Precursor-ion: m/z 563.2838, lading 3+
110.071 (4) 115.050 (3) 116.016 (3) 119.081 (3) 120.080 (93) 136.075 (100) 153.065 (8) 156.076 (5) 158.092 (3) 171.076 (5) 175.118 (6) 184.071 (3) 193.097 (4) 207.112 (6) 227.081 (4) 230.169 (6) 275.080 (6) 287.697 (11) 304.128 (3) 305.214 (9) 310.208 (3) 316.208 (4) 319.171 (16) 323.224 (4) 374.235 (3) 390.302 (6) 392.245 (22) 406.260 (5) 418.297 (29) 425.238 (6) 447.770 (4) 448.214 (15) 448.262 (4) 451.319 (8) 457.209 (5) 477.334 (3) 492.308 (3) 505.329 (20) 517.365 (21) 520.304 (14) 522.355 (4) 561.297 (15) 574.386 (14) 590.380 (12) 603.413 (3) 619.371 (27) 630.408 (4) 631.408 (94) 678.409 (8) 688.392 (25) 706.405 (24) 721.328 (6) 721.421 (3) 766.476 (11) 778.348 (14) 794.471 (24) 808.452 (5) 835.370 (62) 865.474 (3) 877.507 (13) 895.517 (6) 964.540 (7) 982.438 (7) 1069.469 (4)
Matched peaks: [(175.118, "y1 +R"), (319.171, "y3 +GS"), (448.214, "y4 +E"), (561.297, "y5 +L"), (721.328, "y6 +C(cam)"), (778.348, "y7 +G"), (835.370, "y8 +G"), (982.438, "y9 +F"), (1069.469, "y10 +S"), (392.245, "b1 +(tmtpro)-S"), (505.329, "b2 +L"), (619.371, "b3 +N"), (706.405, "b4 +S"), (158.092, "y1-NH3"), (688.392, "b4-H2O"), (477.334, "a2"), (678.409, "a4"), (115.050, "int. GG"), (275.080, "int. GGC(cam)"), (120.080, "immonium F"), (305.214, "tag ion")]
Rank 1: (tmtpro)-SLNSFGGC(cam)LEGSR
Confidence: very high
Elemental formula: C64[13C]7H115N19[15N]2O24S
Precursor error: -1.4 ppm
Explained intensity: 44%
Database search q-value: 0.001
Neutral mass: 1686.830 Da
Stretches of unproven order: G11-S12

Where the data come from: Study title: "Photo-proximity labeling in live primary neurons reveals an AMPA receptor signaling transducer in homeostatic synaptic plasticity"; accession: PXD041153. This sample is of Rattus norvegicus origin. Sample conditions: material: primary neurons. The peptides result from digestion with trypsin. Spectra from Orbitrap Exploris 480. Where isotope peaks gave a fragment's charge, it was converted to its singly charged m/z.